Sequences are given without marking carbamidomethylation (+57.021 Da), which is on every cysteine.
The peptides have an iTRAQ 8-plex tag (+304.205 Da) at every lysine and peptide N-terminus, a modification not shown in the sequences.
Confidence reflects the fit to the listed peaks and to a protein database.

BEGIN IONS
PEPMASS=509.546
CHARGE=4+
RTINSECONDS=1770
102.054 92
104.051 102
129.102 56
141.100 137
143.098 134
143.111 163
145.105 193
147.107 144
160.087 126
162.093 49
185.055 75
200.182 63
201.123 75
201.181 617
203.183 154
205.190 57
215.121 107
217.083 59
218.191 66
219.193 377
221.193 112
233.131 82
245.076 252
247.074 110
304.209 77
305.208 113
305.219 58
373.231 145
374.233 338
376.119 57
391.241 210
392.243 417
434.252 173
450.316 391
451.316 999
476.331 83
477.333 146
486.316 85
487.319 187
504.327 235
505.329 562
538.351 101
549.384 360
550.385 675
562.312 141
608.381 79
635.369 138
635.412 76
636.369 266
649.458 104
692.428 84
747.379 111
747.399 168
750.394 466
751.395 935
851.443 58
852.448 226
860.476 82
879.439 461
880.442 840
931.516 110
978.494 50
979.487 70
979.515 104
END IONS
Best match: EAGAGGLAIAVEGPSK
Confidence in the match: 0.99
Molecular formula: C75[13C]14H151N23[15N]2O28 | Calculated monoisotopic mass: 2034.1571 Da | Explained intensity: 17% | Bond coverage: 9 of 15 | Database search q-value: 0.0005 | Order not fixed by the main ion series: A2-G3, A4-G6, I9-E12
Explained peaks: E immonium 102.054, b1+ 434.252, y1+ 451.316, y2+ 538.351, b3+ 562.312, y3+ 635.412, y10-NH3++ 636.369, y4+ 692.428, b6+ 747.399, b7+ 860.476, b8+ 931.516

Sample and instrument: Sample species: Mus musculus. The peptides come from proteins digested with trypsin. Acquired on TripleTOF 5600.